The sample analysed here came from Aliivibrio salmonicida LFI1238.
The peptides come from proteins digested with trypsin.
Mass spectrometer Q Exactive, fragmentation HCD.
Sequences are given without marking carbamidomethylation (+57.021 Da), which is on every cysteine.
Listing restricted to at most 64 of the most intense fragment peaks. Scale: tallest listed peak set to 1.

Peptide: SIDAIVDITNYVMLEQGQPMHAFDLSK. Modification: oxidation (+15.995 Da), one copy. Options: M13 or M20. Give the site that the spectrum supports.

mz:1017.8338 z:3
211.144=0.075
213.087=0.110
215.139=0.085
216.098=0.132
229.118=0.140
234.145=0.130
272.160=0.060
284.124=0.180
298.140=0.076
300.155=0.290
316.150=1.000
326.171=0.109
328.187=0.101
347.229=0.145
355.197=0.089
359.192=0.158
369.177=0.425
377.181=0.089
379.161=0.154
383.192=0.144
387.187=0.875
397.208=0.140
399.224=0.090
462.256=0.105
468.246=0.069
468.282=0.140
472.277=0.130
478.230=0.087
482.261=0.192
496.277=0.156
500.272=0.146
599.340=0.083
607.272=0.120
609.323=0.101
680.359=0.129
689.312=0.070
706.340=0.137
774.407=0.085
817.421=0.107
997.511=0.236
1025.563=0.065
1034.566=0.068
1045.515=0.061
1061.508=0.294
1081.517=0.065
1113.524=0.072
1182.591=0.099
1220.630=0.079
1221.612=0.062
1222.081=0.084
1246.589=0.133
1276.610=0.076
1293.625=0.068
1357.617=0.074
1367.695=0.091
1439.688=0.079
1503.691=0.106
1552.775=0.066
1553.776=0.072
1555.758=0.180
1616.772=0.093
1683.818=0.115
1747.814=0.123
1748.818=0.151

Ion evidence (y9 at 1061.508, y11 at 1246.589 and y13 at 1503.691) fits M20, not M13. The modified site is M20, giving SIDAIVDITNYVMLEQGQPM[Oxidation]HAFDLSK.

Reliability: confident, 99%
Assignments: {"int. IT": 215.139, "int. TN": 216.098, "int. ID": 229.118, "y2": 234.145, "b3-H2O": 298.140, "int. IDA": 300.155, "b3": 316.150, "int. IVD": 328.187, "y3": 347.229, "a4": 359.192, "b4-H2O": 369.177, "int. NYV": 377.181, "int. TNY": 379.161, "b4": 387.187, "int. DAIV": 399.224, "y4": 462.256, "a5": 472.277, "int. TNYV": 478.230, "b5-H2O": 482.261, "b5": 500.272, "b6": 599.340, "y5": 609.323, "y6": 680.359, "y7": 817.421, "y9-CH4SO": 997.511, "y9": 1061.508, "y11-CH4SO": 1182.591, "b22++": 1222.081, "y11": 1246.589, "y22++": 1276.610, "y12-NH3": 1357.617, "y13-CH4SO": 1439.688, "y13": 1503.691, "y14-CH4SO": 1552.775, "y14-CH4SO iso1": 1553.776, "y14": 1616.772, "y15-CH4SO": 1683.818, "y15": 1747.814, "y15 iso1": 1748.818}